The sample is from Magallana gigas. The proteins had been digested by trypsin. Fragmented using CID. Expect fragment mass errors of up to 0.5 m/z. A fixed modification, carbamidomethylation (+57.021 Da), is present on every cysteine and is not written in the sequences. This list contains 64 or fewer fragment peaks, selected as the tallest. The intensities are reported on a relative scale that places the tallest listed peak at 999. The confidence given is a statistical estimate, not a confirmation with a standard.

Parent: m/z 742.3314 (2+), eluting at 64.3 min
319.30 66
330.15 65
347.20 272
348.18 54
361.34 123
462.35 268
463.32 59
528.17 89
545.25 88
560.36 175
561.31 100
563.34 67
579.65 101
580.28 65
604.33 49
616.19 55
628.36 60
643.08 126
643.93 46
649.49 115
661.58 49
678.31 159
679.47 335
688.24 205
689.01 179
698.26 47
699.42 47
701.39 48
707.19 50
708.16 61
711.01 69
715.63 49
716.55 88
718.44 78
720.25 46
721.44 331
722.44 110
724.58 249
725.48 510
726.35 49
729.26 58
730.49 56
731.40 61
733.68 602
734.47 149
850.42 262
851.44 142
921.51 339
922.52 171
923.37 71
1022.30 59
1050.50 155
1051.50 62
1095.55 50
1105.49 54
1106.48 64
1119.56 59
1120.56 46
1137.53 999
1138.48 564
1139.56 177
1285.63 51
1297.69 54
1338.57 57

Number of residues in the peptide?
It has 12 residues.

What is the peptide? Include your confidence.
WCSEAECVTTIK
Chance of being right: 99%

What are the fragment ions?
462.35: y4+, 721.44: y6+, 850.42: y7+, 921.51: y8+, 1050.50: y9+, 1137.53: y10+, 1297.69: y11+, 649.49: y11++, 347.20: b2+, 563.34: b4+, 923.37: b7+, 1022.30: b8+, 1119.56: y10-H2O+, 560.36: y10-H2O++, 330.15: b2-NH3+, 545.25: b4-H2O+, 616.19: b5-H2O+, 1105.49: b9-H2O+, 319.30: a2+, 1095.55: a9+, 361.34: y3+ or y6++, 733.68: precursor-H2O++, 463.32: y4+ 13C, 722.44: y6+ 13C, 851.44: y7+ 13C, 922.52: y8+ 13C, 1051.50: y9+ 13C, 1138.48: y10+ 13C

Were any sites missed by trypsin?
Count: 0.

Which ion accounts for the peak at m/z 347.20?
m/z 347.20 = b2+; the first 2 residues (WC), charge 1+.

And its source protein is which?
Threonine synthase-like 1 (A0A8W8M4K9), residues 613 to 624; the same sequence is also encoded elsewhere (other genes: 2).